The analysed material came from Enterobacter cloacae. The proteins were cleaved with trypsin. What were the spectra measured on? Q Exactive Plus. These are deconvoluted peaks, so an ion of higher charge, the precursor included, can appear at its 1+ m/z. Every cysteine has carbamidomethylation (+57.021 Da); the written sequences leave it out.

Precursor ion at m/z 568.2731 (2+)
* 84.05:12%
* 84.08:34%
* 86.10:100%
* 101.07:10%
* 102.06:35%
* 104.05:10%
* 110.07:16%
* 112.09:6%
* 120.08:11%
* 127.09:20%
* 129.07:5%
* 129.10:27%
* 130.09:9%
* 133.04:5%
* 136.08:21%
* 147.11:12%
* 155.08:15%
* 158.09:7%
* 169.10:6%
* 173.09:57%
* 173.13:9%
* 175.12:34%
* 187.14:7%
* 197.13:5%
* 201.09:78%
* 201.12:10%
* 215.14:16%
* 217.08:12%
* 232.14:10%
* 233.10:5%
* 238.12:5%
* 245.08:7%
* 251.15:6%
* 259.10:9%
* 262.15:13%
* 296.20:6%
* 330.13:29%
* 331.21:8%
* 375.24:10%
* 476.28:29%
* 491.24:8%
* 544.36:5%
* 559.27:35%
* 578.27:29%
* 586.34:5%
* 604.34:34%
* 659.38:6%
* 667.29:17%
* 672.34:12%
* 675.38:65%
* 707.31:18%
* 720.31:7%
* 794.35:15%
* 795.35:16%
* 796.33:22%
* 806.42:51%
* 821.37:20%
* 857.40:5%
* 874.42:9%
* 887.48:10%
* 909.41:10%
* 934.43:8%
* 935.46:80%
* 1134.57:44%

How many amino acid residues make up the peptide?
Length: 10 residues.

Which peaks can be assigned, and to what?
175.12 y_1
262.15 y_2
375.24 y_3
476.28 y_4
604.34 y_5
675.38 y_6
806.42 y_7
935.46 y_8
201.09 b_2
330.13 b_3
158.09 y_1-NH3
586.34 y_5-H2O
173.09 a_2
559.27 precursor-H2O++
173.13 internal IS-CO
187.14 internal TI-CO
197.13 internal TI-H2O
201.12 internal IS
215.14 internal TI
84.05 imm(E-H2O)
86.10 imm(L/I)
101.07 imm(Q)
102.06 imm(E)
104.05 imm(M)
112.09 imm(R-NH3)

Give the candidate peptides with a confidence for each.
AEEMAQTISR, 99%

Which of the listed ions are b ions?
b2 and b3.